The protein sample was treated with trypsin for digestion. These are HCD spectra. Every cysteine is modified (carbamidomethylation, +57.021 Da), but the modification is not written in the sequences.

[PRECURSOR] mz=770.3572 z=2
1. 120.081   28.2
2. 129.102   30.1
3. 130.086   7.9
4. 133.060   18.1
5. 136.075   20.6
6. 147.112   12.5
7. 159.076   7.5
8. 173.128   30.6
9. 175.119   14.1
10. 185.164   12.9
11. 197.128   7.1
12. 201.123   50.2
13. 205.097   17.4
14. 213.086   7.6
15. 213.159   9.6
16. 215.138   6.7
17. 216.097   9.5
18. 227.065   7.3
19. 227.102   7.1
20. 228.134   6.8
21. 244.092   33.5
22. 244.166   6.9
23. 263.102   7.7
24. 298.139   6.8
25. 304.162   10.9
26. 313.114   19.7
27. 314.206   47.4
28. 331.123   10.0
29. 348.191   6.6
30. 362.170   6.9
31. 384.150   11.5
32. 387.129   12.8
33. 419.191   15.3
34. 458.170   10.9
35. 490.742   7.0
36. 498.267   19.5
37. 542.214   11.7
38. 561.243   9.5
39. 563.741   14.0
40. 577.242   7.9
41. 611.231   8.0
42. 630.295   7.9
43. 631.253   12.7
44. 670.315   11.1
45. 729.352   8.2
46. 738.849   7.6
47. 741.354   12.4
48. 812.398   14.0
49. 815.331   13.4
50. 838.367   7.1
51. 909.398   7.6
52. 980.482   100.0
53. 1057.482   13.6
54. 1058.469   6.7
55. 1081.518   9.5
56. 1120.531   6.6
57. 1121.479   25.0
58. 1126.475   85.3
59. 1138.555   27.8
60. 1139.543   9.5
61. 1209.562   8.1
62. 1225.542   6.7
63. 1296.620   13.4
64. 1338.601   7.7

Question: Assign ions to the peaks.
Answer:
120.08	immonium F
129.10	y1-H2O
130.09	y1-NH3
147.11	y1
216.10	a2
227.07	b2-NH3
244.09	b2
313.11	b3-H2O
331.12	b3
384.15	b4-H2O
490.74	y10^2+
498.27	y4
542.21	b6-H2O
670.32	y6
741.35	y7
812.40	y8
909.40	b11-H2O
980.48	y10
1081.52	y11
1120.53	y12-H2O
1138.56	y12
1296.62	y14

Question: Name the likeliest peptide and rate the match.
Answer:
#1 DQSAGTPAAAGDFGFK [0.99]